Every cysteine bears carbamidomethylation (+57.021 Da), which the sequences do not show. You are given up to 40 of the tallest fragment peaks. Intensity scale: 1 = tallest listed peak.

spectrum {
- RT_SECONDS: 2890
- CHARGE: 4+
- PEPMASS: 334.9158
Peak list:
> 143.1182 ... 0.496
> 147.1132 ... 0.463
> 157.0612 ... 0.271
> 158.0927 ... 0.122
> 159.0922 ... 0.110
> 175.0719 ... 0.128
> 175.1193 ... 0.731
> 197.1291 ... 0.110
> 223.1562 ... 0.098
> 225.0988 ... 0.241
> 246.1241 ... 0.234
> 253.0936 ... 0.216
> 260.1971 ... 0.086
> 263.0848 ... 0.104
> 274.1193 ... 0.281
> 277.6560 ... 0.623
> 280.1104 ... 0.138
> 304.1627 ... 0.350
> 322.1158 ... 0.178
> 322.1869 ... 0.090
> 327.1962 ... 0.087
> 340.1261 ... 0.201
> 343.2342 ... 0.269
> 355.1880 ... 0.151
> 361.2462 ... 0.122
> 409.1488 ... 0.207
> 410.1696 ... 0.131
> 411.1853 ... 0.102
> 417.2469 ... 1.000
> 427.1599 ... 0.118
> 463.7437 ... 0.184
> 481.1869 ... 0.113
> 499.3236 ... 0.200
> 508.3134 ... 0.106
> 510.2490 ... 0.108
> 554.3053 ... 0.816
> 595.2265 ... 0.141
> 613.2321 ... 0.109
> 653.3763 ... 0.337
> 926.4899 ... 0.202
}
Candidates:
* ASDHSWVHLER: secure
PTMs: none
Theoretical neutral mass: 1335.6320 Da
Error: +1.6 ppm
Observed mass: 1335.634 Da
Peak annotations:
y3 417.2469
y4 554.3053
y1 175.1193
y4(2+) 277.6560
y2 304.1627
y5 653.3763
internal SW 274.1193
internal HS 225.0988
internal SW-CO 246.1241
internal DH 253.0936
y7 926.4899
internal SDH 340.1261
y7(2+) 463.7437
internal SDH-H2O 322.1158
y8(3+) 355.1880
y1-NH3 158.0927
internal SDHS 427.1599
immonium W 159.0922
internal HSWV 510.2490
y5(2+) 327.1962

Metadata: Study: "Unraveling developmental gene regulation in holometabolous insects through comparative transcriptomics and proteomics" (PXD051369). Species sampled: Bombyx mori. The sample: material: whole animal; time: egg, freshly laid (white); stage: egg. Protease: trypsin. Acquisition: HCD on Orbitrap Exploris 480.